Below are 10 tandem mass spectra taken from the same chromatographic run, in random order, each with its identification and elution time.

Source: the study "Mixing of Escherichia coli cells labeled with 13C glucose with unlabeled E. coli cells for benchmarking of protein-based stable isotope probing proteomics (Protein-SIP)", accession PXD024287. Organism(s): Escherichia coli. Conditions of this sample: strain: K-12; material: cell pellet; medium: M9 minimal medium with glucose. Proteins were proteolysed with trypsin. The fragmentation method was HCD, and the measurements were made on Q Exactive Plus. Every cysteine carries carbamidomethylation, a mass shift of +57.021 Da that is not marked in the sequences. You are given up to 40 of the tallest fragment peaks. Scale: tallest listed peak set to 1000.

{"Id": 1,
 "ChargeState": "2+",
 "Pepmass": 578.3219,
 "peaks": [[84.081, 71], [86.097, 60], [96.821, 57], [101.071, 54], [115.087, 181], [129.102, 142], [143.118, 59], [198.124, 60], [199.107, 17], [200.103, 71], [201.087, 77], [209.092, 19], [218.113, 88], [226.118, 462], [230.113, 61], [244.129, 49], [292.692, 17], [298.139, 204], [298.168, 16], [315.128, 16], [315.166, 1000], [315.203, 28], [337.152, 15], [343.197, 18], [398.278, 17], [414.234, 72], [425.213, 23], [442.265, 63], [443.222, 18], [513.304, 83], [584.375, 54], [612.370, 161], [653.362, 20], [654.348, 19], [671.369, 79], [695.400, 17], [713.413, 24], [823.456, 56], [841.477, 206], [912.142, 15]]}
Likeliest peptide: GIKDVVTQPQA
Est. probability: 99%
Interpreted peaks: y(2) +QA at 218.113, y(3) +P at 315.166, y(4) +Q at 443.222, b(4) at 414.234, b(5) +V at 513.304, b(6) +V at 612.370, b(7) +T at 713.413, b(8) +Q at 841.477, y(2)-18 at 200.103, y(2)-17 at 201.087, y(3)-17 at 298.139, y(4)-18 at 425.213, a(2) at 143.118, a(6) at 584.375, int(QP-28) at 198.124, int(QP) at 226.118, int(TQ) at 230.113, int(KD) at 244.129, int(KDV) at 343.197, int(KDVV) at 442.265, imm(K-17) at 84.081, imm(L/I) at 86.097, imm(Q) at 101.071
Recorded at 56.7 min

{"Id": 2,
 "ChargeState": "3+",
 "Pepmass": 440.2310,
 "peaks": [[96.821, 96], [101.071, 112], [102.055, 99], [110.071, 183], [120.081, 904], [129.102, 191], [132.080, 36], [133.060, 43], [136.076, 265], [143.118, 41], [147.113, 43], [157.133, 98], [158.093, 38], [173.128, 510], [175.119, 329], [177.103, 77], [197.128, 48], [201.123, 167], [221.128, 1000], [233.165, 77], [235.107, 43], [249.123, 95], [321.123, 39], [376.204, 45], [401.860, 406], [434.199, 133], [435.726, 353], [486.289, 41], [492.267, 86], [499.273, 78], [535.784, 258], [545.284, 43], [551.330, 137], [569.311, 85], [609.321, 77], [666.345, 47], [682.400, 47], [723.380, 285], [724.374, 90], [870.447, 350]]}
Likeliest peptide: TFSLFGDKFTR
Est. probability: 99%
Interpreted peaks: y(1) +R at 175.119, y(4) +KFT at 551.330, y(6) +GD at 723.380, y(7) +F at 870.447, y(7)(2+) at 435.726, y(8)(2+) +L at 492.267, y(9)(2+) +S at 535.784, y(10)(2+) +F at 609.321, b(2) +TF at 249.123, y(1)-17 at 158.093, a(2) at 221.128, int(SL-28) at 173.128, int(SL) at 201.123, int(FS) at 235.107, imm(F) at 120.081
Recorded at 76.5 min

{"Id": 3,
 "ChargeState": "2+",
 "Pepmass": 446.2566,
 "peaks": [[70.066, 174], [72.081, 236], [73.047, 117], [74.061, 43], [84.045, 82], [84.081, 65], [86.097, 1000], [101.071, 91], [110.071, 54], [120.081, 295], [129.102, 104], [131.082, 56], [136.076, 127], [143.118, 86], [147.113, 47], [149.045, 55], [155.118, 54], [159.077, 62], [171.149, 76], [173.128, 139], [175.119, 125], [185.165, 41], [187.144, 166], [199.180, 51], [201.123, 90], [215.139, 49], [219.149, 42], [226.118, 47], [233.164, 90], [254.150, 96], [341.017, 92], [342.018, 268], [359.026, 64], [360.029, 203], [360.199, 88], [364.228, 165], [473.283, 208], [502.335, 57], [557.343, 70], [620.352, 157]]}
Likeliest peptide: ASLFINAR
Est. probability: 99%
Interpreted peaks: y(1) +R at 175.119, y(3) +NA at 360.199, y(4) +I at 473.283, y(5) +F at 620.352, b(2) +AS at 159.077, b(3)-18 at 254.150, a(2) at 131.082, int(SL-28) at 173.128, int(SL) at 201.123, imm(L/I) at 86.097, imm(F) at 120.081
Recorded at 60.8 min

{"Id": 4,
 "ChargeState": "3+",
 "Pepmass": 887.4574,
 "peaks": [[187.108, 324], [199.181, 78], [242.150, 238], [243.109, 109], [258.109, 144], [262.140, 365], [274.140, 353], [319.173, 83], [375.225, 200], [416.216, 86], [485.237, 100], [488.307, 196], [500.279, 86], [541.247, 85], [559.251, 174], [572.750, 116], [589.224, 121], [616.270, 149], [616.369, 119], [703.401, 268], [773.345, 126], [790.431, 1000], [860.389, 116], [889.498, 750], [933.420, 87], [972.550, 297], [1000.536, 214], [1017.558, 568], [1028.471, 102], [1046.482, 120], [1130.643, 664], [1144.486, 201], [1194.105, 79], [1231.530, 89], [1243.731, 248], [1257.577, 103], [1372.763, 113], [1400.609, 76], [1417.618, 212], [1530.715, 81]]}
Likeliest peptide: SVSPGMSTDALNQEILQVSSQLLDK
Est. probability: 99%
Interpreted peaks: y(2) +DK at 262.140, y(3) +L at 375.225, y(4) +L at 488.307, y(5) +Q at 616.369, y(6) +S at 703.401, y(7) +S at 790.431, y(8) +V at 889.498, y(9) +Q at 1017.558, y(10) +L at 1130.643, y(11) +I at 1243.731, y(12) +E at 1372.763, y(22)(2+) at 1194.105, b(2) +SV at 187.108, b(3) +S at 274.140, b(6) +PGM at 559.251, b(11) at 1046.482, b(14) +NQE at 1417.618, b(15) +I at 1530.715, y(9)-17 at 1000.536, y(9)-18(2+) at 500.279, b(6)-18 at 541.247, b(11)-18 at 1028.471, b(14)-17 at 1400.609, int(LQ) at 242.150, int(NQ) at 243.109, int(QE) at 258.109, int(SSQL) at 416.216, int(LNQE) at 485.237
Recorded at 117.6 min

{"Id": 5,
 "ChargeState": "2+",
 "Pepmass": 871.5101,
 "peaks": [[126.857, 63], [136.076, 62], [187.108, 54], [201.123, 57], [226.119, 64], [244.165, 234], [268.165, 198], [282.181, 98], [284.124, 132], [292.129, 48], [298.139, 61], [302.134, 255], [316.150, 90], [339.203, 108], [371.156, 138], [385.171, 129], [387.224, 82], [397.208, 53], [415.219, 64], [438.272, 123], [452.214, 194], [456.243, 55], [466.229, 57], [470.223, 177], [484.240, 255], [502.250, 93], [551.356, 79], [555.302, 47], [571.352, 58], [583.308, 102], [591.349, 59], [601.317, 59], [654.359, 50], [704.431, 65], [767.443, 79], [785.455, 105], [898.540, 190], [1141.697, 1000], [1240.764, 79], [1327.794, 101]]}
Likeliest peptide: VSDLSVPQLVLSFIPK
Est. probability: 99%
Interpreted peaks: y(2) +PK at 244.165, y(5) +SFI at 591.349, y(6) +L at 704.431, y(10) at 1141.697, y(10)(2+) at 571.352, y(11) +V at 1240.764, y(12) +S at 1327.794, b(2) +VS at 187.108, b(3) +D at 302.134, b(4) +L at 415.219, b(5) +S at 502.250, b(6) +V at 601.317, b(3)-18 at 284.124, b(4)-18 at 397.208, b(5)-18 at 484.240, b(6)-18 at 583.308, a(4) at 387.224, int(LS) at 201.123, int(PQ) at 226.119, int(SDL-18) at 298.139, int(SDL) at 316.150, int(PQL) at 339.203, int(VPQL) at 438.272, int(PQLVL) at 551.356
Recorded at 120.0 min

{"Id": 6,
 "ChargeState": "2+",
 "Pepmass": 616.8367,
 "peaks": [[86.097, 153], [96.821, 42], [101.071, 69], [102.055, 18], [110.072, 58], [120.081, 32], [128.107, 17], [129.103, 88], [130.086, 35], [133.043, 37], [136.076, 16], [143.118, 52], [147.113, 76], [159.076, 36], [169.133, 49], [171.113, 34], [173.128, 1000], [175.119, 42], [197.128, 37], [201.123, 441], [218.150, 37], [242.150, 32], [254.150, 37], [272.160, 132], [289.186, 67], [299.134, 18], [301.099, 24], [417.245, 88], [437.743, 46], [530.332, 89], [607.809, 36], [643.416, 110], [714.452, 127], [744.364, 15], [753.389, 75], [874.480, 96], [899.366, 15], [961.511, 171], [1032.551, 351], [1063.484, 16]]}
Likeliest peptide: TVASCALLQAAK
Est. probability: 99%
Interpreted peaks: y(1) +K at 147.113, y(2) +A at 218.150, y(3) +A at 289.186, y(4) +Q at 417.245, y(5) +L at 530.332, y(6) +L at 643.416, y(7) +A at 714.452, y(8) +C at 874.480, y(8)(2+) at 437.743, y(9) +S at 961.511, y(10) +A at 1032.551, b(2) +TV at 201.123, b(3) +A at 272.160, y(1)-18 at 129.103, y(1)-17 at 130.086, b(3)-18 at 254.150, a(2) at 173.128, int(VA-28) at 143.118, int(AS) at 159.076, int(VA) at 171.113, int(LQ) at 242.150, imm(L/I) at 86.097, imm(Q) at 101.071, imm(C(cam)) at 133.043
Recorded at 61.6 min

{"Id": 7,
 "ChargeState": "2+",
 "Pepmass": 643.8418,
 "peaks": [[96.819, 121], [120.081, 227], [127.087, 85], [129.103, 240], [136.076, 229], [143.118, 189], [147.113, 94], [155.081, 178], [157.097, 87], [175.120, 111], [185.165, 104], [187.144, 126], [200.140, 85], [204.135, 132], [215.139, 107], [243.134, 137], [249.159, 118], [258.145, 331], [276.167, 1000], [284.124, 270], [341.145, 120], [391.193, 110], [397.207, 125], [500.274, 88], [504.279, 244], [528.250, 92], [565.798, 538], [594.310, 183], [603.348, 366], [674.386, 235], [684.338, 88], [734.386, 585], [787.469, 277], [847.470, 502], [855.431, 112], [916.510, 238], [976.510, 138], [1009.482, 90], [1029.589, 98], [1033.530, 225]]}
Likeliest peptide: VGPGELMVIDTR
Est. probability: 99%
Interpreted peaks: y(1) +R at 175.120, y(2) +T at 276.167, y(3) +D at 391.193, y(4) +I at 504.279, y(5) +V at 603.348, y(6) +M at 734.386, y(7) +L at 847.470, y(8) +E at 976.510, y(9) +G at 1033.530, y(10)(2+) +P at 565.798, y(11)(2+) +G at 594.310, b(2) +VG at 157.097, b(7) at 684.338, a(2) at 129.103, int(GP-28) at 127.087, int(GP) at 155.081, int(EL-28) at 215.139, int(EL) at 243.134, int(PGE) at 284.124, int(GPGE) at 341.145, int(PGEL) at 397.207, int(PGELM) at 528.250
Recorded at 80.3 min

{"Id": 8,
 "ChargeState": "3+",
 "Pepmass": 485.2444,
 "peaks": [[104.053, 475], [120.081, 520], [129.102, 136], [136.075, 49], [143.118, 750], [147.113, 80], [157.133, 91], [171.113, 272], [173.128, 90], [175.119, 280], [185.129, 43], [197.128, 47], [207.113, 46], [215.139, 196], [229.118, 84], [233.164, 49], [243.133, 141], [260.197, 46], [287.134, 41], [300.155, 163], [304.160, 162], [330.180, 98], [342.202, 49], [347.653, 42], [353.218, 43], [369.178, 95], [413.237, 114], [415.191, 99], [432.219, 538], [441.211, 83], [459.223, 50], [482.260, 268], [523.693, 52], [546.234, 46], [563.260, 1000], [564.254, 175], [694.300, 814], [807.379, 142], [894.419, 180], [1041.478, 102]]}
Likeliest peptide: AVELFSLMMQER
Est. probability: 99%
Interpreted peaks: y(1) +R at 175.119, y(2) +E at 304.160, y(3) +Q at 432.219, y(4) +M at 563.260, y(5) +M at 694.300, y(5)(2+) at 347.653, y(6) +L at 807.379, y(7) +S at 894.419, y(8) +F at 1041.478, b(2) +AV at 171.113, b(3) +E at 300.155, b(4) +L at 413.237, y(2)-17 at 287.134, y(3)-17 at 415.191, y(4)-17 at 546.234, a(2) at 143.118, int(EL-28) at 215.139, int(VE) at 229.118, int(EL) at 243.133, int(VEL) at 342.202, imm(M) at 104.053, imm(F) at 120.081
Recorded at 101.7 min

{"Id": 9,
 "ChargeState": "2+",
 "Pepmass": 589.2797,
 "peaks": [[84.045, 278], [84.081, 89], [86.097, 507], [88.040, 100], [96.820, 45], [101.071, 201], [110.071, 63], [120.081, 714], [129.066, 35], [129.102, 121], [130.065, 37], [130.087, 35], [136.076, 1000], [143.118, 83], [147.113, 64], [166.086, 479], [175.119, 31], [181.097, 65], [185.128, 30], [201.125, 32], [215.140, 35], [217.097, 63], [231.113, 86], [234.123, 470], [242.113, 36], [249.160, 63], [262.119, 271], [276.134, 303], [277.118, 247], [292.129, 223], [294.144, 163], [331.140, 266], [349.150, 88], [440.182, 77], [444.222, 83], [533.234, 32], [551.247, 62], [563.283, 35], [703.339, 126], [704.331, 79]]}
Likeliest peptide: NFSITGTYQF
Est. probability: 99%
Interpreted peaks: y(1) +F at 166.086, y(2) +Q at 294.144, b(2) +NF at 262.119, b(3) +S at 349.150, b(5) +IT at 563.283, y(2)-18 at 276.134, y(2)-17 at 277.118, y(3)-17 at 440.182, b(3)-18 at 331.140, b(4)-18 at 444.222, b(7)-18 at 703.339, b(7)-17 at 704.331, a(2) at 234.123, int(SI) at 201.125, int(IT) at 215.140, int(YQ) at 292.129, imm(Q-17) at 84.045, imm(L/I) at 86.097, imm(Q) at 101.071, imm(F) at 120.081, imm(Y) at 136.076
Recorded at 99.9 min

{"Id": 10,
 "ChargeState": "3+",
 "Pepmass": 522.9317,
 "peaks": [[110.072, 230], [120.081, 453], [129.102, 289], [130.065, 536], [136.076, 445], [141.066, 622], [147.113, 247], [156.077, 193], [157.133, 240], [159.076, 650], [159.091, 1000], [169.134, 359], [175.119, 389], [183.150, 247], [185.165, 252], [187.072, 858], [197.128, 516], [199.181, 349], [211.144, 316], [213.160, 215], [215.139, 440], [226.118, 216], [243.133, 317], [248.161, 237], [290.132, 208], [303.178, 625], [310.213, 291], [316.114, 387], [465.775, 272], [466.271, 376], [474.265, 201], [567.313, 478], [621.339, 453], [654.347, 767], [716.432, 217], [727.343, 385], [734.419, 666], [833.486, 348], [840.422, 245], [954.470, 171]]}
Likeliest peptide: GEEILANWSTFATK
Est. probability: 99%
Interpreted peaks: y(1) +K at 147.113, y(2) +T at 248.161, y(4) +FA at 466.271, y(5) +T at 567.313, y(6) +S at 654.347, y(7) +W at 840.422, y(8) +N at 954.470, b(2) +GE at 187.072, b(3) +E at 316.114, y(1)-18 at 129.102, a(2) at 159.076, imm(F) at 120.081, imm(W) at 159.091
Probable second peptide in the scan: LPVLFAIDR [z=2] - y(1) at 175.119, b(2) at 211.144, b(3) at 310.213, y(4) at 474.265, y(5) at 621.339, y(6) at 734.419, y(7) at 833.486
Recorded at 92.1 min